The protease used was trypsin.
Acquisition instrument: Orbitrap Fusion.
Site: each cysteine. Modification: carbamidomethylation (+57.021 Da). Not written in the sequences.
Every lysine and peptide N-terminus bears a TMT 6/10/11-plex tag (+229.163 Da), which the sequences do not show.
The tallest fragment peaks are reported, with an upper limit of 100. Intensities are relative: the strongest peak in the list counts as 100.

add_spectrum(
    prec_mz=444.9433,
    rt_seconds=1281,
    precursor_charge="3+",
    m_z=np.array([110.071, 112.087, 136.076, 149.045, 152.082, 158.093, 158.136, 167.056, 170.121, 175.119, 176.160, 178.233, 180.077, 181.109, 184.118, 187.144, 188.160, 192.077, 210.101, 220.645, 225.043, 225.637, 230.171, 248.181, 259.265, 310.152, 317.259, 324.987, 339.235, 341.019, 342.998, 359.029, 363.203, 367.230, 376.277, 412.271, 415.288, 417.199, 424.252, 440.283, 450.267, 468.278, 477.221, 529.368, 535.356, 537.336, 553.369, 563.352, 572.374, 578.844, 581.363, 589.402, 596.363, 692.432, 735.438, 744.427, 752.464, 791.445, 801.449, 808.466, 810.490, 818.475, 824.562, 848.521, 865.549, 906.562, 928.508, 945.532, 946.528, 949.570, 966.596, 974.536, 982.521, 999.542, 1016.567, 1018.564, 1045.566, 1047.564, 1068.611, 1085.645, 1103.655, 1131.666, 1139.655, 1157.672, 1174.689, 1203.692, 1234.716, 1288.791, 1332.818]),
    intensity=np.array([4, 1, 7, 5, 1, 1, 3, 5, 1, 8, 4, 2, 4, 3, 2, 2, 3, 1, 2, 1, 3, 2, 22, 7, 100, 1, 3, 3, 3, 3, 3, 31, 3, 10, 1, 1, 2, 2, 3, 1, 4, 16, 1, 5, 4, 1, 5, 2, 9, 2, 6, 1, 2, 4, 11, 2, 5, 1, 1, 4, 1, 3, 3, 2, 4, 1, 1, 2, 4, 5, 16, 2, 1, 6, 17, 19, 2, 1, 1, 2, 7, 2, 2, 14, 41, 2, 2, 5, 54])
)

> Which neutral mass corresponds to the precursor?
Evaluating 3 × (m/z − 1.00728) gives 1331.808 Da.

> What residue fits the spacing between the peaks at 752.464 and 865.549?
The gap comes to 113.085. The residue that fits is leucine or isoleucine (L/I), residue mass 113.084.

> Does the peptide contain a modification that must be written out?
No reportable modification.

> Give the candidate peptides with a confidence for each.
1. HTLYGKR, almost certain

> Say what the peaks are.
y1 (175.12) | y3 (589.40) | y4 (752.46) | y5 (865.55) | y6 (966.60) | b1 (367.23) | b1++ (184.12) | b2 (468.28) | b3 (581.36) | b4 (744.43) | b5 (801.45) | y1-NH3 (158.09) | y3-NH3 (572.37) | y4-NH3 (735.44) | y5-NH3 (848.52) | y6-NH3 (949.57) | b2-H2O (450.27) | b2-H2O++ (225.64) | b3-H2O (563.35) | a1 (339.24) | a2 (440.28) | a3 (553.37) | p (1332.82) | imm. H (110.07) | imm. R-NH3 (112.09) | imm. Y (136.08) | cleaved tag (230.17)

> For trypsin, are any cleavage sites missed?
Missed sites: 1, after K6.

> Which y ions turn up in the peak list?
y1, y3, y4, y5 and y6.